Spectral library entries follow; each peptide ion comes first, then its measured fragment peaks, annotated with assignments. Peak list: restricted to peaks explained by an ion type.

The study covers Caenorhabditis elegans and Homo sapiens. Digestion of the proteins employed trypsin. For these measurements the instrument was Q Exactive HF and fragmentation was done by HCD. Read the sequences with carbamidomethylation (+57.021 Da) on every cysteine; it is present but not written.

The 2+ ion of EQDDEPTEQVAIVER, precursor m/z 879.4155
158.0928 0.019 y1-NH3
171.1132 0.023 internal VA
175.1190 0.132 y1
199.1078 0.046 internal PT
231.0614 0.058 internal DD
240.0980 0.407 b2-H2O
241.0819 0.048 b2-NH3
244.0937 0.015 internal QD
245.0770 0.089 internal DE
258.1090 0.105 b2
304.1620 0.107 y2
310.1392 0.030 internal EPT-H2O
328.1515 0.037 internal EPT
342.0927 0.057 internal DDE-H2O
355.1250 0.168 b3-H2O
359.1188 0.021 internal QDD
360.1037 0.064 internal DDE
386.2032 0.018 y3-NH3
403.2303 0.220 y3
456.2082 0.079 internal PTEQ
470.1528 0.153 b4-H2O
471.1361 0.019 b4-NH3
488.1635 0.021 b4
516.3137 0.122 y4
555.2779 0.041 internal PTEQV
571.3137 0.101 y10 2+
587.3514 0.213 y5
599.1949 0.031 b5-H2O
600.1774 0.018 b5-NH3
617.2082 0.017 b5
626.3150 0.046 internal PTEQVA
686.4218 0.113 y6
814.4783 0.132 y7
943.5224 0.075 y8
1123.6082 0.041 y10-H2O
1141.6218 1.000 y10
1252.6453 0.019 y11-H2O
1270.6549 0.114 y11
1385.6780 0.066 y12
1482.7213 0.020 y13-H2O
1500.7157 0.165 y13
Certainty: firm, 99%

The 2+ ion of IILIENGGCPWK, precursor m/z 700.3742
102.0555 0.128 immonium E
129.1026 0.237 y1-H2O
130.0866 0.165 y1-NH3
147.1130 0.346 y1
159.0925 0.074 immonium W
199.1808 1.000 a2
227.1757 0.899 b2
333.1931 0.073 y2
340.2600 0.205 b3
356.2206 0.064 internal LIE
412.2355 0.032 y3-H2O
430.2451 0.392 y3
590.2823 0.062 y4
647.3032 0.032 y5
704.3243 0.119 y6
801.3387 0.033 y7-NH3
818.3640 0.147 y7
947.4056 0.246 y8
1060.4922 0.185 y9
1173.5725 0.203 y10
Certainty: firm, 99%

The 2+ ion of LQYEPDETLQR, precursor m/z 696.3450
101.0715 0.190 immonium Q
102.0554 0.179 immonium E
136.0760 0.566 immonium Y
158.0923 0.051 y1-NH3
175.1191 0.364 y1
214.1561 0.064 a2
225.1233 0.312 b2-NH3
242.1499 0.991 b2
342.1291 0.053 internal EPD
403.1635 0.051 internal QYE-H2O
405.2140 0.146 b3
421.1699 0.099 internal QYE
429.7196 0.174 y7 2+
517.3105 0.118 y4
646.3550 0.283 y5
761.3769 0.068 y6
858.4327 1.000 y7
969.4617 0.082 y8-H2O
987.4815 0.179 y8
1150.5396 0.774 y9
1261.5637 0.062 y10-NH3
Certainty: firm, 99%

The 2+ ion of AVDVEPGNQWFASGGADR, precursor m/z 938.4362
143.1182 0.145 a2
155.0813 0.056 internal PG
171.1130 0.156 b2
175.1190 0.182 y1
187.1078 0.256 internal VD-CO
201.1236 0.040 internal VE-CO
215.1029 0.184 internal VD
216.0994 0.033 internal ASG
229.1185 0.040 internal VE
243.1089 0.022 internal NQ
244.0935 0.033 internal GAD
269.1248 0.053 internal PGN
286.1397 0.667 b3
344.1463 0.117 internal DVE
357.2135 0.168 a4
385.2072 0.134 b4
397.1805 0.117 internal PGNQ
418.2049 0.030 y4
475.2262 0.086 y5
486.2589 0.034 a5
514.2520 0.050 b5
562.2589 0.176 y6
583.2648 0.039 internal PGNQW
633.2968 0.199 y7
673.3015 0.095 y13-NH3 2+
681.8121 0.245 y13 2+
730.3261 0.039 internal PGNQWF
780.3644 0.222 y8
966.4462 0.163 y9
1077.4679 0.025 y10-NH3
1094.4979 0.079 y10
1208.5348 0.048 y11
1265.5664 0.077 y12
1345.5950 0.056 y13-NH3
1362.6199 1.000 y13
1473.6414 0.052 y14-H2O
1491.6675 0.146 y14
Certainty: firm, 99%

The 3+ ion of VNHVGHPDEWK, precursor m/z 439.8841
102.0556 0.375 immonium E
110.0717 1.000 immonium H
129.1026 0.789 y1-H2O
130.0865 0.492 y1-NH3
147.1128 0.693 y1
159.0916 0.491 immonium W
186.1237 0.073 a2
197.0920 0.171 b2-NH3
214.1188 0.077 b2
294.1557 0.137 internal HVG
333.1944 0.373 y2
334.1522 0.118 b3-NH3
337.6605 0.411 y5 2+
342.1302 0.400 internal PDE
351.1766 0.304 b3
428.7086 0.072 b8 2+
431.2159 0.149 internal HVGH
444.2214 0.120 y3-H2O
462.2364 0.094 y3
484.2307 0.109 y8 2+
490.2459 0.098 b5-NH3
577.2653 0.249 y4
674.3163 0.349 y5
868.3983 0.134 y7
Certainty: firm, 99%

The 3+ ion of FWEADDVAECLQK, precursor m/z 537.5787
120.0811 1.000 immonium F
129.1024 0.485 y1-H2O
130.0866 0.286 y1-NH3
133.0433 0.231 immonium C(cam)
147.1129 0.476 y1
159.0918 0.254 immonium W
257.1613 0.200 y2-H2O
258.1446 0.439 y2-NH3
275.1714 0.252 y2
302.1002 0.069 internal ADD
306.1607 0.473 a2
334.1540 0.738 b2
361.1168 0.375 internal AEC
388.2552 0.169 y3
402.1803 0.156 internal CLQ
431.1412 0.181 internal EADD
463.1975 0.288 b3
474.2036 0.106 internal AECL
534.2377 0.081 b4
548.2875 0.385 y4
649.2631 0.116 b5
659.3163 0.091 y5-H2O
660.3051 0.067 y5-NH3
677.3304 0.436 y5
731.3424 0.132 y6-NH3
748.3660 0.602 y6
764.2906 0.157 b6
Certainty: firm, 99%